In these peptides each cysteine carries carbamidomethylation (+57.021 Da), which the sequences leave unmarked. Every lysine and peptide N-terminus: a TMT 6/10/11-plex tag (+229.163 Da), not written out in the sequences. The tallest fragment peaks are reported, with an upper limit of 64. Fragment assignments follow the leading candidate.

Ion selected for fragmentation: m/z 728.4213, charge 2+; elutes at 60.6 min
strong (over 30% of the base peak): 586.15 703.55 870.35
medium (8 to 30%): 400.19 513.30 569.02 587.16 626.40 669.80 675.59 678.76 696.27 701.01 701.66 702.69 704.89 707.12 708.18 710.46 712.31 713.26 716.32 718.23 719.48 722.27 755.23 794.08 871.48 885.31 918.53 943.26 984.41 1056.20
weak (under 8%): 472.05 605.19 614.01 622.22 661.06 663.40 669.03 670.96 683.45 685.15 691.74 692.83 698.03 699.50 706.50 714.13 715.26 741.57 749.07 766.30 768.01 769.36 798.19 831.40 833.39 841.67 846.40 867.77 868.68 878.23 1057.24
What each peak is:
  586.15 y5
  701.01 y6
  943.26 y8
  1056.20 y9
  400.19 b2
  513.30 b3
  626.40 b4
  755.23 b5
  870.35 b6
  984.41 b7
  719.48 precursor-18^2+
  587.16 y5 M+1
  871.48 b6 M+1
  1057.24 y9 M+1
Candidate: GLLLEDNPSIR
Confidence: strong, 90%
Mods: only the fixed ones | Formula: C61[13C]4H111N16[15N]O20 | Calculated monoisotopic mass: 1454.8296 Da | Intensity explained: 41% | Cleavages seen: 6 of 10 | Order not fixed by the main ion series: G1-L2, P8-R11

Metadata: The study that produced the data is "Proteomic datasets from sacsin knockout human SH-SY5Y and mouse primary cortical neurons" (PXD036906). Species: Mus musculus. The proteins were cleaved with trypsin. Acquired with CID fragmentation. The fragment scans are low resolution (about ±0.5 m/z).